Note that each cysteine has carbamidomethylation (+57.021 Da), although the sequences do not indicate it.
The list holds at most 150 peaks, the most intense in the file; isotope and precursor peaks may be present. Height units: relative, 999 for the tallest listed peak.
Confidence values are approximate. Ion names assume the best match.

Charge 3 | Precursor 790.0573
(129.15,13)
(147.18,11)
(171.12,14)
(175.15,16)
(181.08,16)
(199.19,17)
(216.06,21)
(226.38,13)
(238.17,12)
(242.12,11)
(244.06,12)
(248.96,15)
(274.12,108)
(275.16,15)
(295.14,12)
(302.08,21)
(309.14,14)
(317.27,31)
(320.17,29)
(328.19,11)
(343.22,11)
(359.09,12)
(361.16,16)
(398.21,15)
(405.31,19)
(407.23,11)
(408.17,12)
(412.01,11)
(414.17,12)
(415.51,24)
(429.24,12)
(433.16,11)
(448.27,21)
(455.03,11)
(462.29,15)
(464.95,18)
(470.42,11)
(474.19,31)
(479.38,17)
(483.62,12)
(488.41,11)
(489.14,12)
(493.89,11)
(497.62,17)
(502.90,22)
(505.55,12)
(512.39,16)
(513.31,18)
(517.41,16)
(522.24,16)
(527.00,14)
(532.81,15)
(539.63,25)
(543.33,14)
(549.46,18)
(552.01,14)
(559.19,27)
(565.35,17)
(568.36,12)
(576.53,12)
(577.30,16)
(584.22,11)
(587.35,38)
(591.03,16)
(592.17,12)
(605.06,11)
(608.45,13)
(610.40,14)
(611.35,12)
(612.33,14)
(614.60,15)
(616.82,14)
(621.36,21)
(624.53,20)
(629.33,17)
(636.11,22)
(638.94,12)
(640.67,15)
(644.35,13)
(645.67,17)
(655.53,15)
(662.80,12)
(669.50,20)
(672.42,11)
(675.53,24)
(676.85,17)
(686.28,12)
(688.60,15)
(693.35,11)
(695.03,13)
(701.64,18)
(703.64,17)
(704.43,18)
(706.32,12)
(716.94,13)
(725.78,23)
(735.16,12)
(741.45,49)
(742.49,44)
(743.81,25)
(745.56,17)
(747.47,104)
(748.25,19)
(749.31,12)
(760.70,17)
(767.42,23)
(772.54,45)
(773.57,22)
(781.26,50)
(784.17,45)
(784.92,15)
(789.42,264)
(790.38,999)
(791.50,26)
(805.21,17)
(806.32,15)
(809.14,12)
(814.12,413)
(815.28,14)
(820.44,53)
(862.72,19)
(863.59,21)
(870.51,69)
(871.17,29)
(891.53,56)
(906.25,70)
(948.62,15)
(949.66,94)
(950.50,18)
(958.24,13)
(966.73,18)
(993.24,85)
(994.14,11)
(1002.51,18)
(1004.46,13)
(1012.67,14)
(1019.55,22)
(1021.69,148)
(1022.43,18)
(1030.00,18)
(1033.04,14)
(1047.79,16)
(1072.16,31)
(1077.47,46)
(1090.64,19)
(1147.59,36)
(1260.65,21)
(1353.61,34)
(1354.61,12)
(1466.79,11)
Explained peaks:
y16++: 814.12
y21++: 1021.69
y2+: 274.12
y23+++: 747.47
y19++: 949.66
y20++: 993.24
y18++: 906.25
y17++: 870.51
y23-H2O+++: 741.45
parent-H2O+++: 784.17
b16+: 1353.61
b8+: 629.33
y1+: 175.15
b2+: 129.15
b16+ M+1: 1354.61
Potential peptides:
1. AGPTGSSALPGSNAQGSSARPQDVR 99%
Modifications: none
Calculated monoisotopic mass: 2367.1527 Da
Mass error: -1.1 ppm
Explained intensity: 26%
Bond coverage: 10 of 24
Protein: Translation initiation factor 2 (KEC54_03975, A0AAX3WIZ5)
Protein positions: 96-120
Precursor neutral mass: 2367.150 Da
Stretches of unproven order: A1-G2, P3-T4, P10-G16, S17-D23

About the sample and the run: Sample origin: Methylorubrum extorquens PA1. The sample: strain: PA1; material: bacterial cells; setting: in planta (Arabidopsis thaliana phyllosphere). Proteins were proteolysed with trypsin. MS2 spectra: HCD, acquired on Orbitrap Fusion. Fragment masses are of low resolution, good to about 0.5 m/z.